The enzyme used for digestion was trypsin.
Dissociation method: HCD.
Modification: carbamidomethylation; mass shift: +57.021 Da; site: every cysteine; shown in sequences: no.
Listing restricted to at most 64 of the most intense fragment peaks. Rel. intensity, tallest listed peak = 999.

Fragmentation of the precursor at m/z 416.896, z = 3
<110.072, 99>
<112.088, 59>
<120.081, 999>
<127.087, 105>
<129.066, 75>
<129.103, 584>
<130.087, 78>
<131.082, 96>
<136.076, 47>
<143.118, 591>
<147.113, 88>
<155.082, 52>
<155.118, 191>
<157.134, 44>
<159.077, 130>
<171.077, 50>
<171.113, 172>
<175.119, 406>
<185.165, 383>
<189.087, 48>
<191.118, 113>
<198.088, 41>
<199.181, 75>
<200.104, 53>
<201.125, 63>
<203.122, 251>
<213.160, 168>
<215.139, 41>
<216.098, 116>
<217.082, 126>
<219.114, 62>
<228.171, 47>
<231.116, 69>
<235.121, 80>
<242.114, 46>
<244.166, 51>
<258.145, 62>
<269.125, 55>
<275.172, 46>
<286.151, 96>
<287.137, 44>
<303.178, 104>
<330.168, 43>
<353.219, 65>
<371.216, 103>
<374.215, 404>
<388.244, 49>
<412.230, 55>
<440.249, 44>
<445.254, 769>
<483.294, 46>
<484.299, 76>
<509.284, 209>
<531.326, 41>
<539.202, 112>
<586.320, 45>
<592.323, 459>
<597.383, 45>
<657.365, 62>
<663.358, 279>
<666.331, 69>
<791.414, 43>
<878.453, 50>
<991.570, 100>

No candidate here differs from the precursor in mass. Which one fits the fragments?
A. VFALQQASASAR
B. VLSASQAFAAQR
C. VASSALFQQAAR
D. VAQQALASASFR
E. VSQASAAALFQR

B; VLSASQAFAAQR. Matching the b and y ions to the spectrum gives 1 for A, 11 for B, 4 for C, 2 for D and 2 for E.

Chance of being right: 0.99
Fragment matches: 112.088 is immonium R-NH3 | 120.081 is immonium F | 131.082 is int. SA-CO | 159.077 is int. SA | 175.119 is y1 | 185.165 is a2 | 191.118 is int. AF-CO | 198.088 is int. SQ-H2O | 200.104 is int. QA | 201.125 is int. LS | 213.160 is b2 | 216.098 is int. SQ | 219.114 is int. AF | 269.125 is int. ASQ-H2O | 286.151 is y2-NH3 | 287.137 is int. ASQ | 303.178 is y2 | 353.219 is b4-H2O | 374.215 is y3 | 440.249 is b5-H2O | 445.254 is y4 | 586.320 is b6 | 592.323 is y5 | 657.365 is b7 | 663.358 is y6 | 791.414 is y7 | 878.453 is y8